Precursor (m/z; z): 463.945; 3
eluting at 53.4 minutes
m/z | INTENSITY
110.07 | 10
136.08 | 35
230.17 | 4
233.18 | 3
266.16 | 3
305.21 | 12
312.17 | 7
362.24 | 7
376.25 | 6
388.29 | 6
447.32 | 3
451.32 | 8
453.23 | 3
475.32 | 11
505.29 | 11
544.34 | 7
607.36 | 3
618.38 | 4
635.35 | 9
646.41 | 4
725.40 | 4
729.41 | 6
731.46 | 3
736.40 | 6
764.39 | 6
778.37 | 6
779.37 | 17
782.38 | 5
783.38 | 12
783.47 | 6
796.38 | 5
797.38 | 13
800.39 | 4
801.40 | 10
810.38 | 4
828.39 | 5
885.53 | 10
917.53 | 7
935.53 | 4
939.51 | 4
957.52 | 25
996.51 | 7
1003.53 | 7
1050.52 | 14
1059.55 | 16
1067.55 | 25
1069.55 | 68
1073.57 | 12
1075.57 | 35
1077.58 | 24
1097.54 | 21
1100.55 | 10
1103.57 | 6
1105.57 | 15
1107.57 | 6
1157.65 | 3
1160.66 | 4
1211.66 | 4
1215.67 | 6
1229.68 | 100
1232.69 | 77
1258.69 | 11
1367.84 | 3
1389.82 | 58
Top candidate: (tmtpro)-AEIIADK(tmtpro) plus a sodium ion in place of a proton (+21.982 Da), site not determined
Confidence: 40%
Alternatives: another sequence or form 60%
Fragment matches:
cleaved tag	305.21
b1	376.25
y1	451.32
b2	505.29
b3	618.38
b4	731.46
y5	885.53
b6	939.51
p	1389.82

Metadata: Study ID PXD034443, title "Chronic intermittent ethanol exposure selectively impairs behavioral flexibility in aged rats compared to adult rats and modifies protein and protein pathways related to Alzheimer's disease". The origin of the sample is Rattus norvegicus. The sample: material: hippocampus; time: aged (70 weeks old at start); tmt mix: ethanol gavage and water gavage rats; fraction: 24. Digestion was done with trypsin. Spectra from Q Exactive HF.